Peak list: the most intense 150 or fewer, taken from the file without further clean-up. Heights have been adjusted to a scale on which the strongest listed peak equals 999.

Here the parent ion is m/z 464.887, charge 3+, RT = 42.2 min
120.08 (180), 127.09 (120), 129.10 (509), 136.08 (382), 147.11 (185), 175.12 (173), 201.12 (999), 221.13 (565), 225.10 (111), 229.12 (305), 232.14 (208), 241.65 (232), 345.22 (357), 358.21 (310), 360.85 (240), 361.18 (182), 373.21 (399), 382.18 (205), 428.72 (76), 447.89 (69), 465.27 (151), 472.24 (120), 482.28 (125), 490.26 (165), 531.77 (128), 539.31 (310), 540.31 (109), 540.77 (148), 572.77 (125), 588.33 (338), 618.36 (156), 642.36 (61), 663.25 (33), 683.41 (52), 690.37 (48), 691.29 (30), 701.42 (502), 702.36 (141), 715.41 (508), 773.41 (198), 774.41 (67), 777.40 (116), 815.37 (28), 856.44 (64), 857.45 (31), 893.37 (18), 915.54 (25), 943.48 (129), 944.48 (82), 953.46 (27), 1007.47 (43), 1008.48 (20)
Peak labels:
221.13 a2
136.08 imm(Y)
345.22 y3
539.31 y5
241.65 y4^2+
232.14 y2
382.18 y10^3+
773.41 y7
120.08 imm(F)
175.12 y1
540.77 y10-CH4SO^2+
943.48 y9-CH4SO
482.28 y4
572.77 y10^2+
540.31 y5 isotope
944.48 y9-CH4SO isotope
774.41 y7 isotope
856.44 y8-CH4SO
1007.47 y9
857.45 y8-CH4SO isotope
691.29 b6
1008.48 y9 isotope
Candidate: TFHSM[Oxidation]AYGHIGR [almost certain, 99%]
Mods: oxidation on M5
Formula: C61H89N19O17S
Theoretical neutral mass: 1391.6405 Da
Intensity explained: 38%
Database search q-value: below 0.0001
Source protein: F-box DNA helicase 1 (FBH1, Q8NFZ0)
Residues: 510-521
Protein's organism: Homo sapiens
Neutral mass: 1391.639 Da
Residues the ladder does not order: T1-F2, S4-M5

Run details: The sample was sourced from Homo sapiens. Conditions of this sample: strain: MDA-MB-231; material: cell lysate; extract: RNA pull-down with biotinylated antisense probe, on-bead tryptic digest. Peptides were produced with trypsin as the protease. MS2 spectra: HCD, acquired on Orbitrap Exploris 480.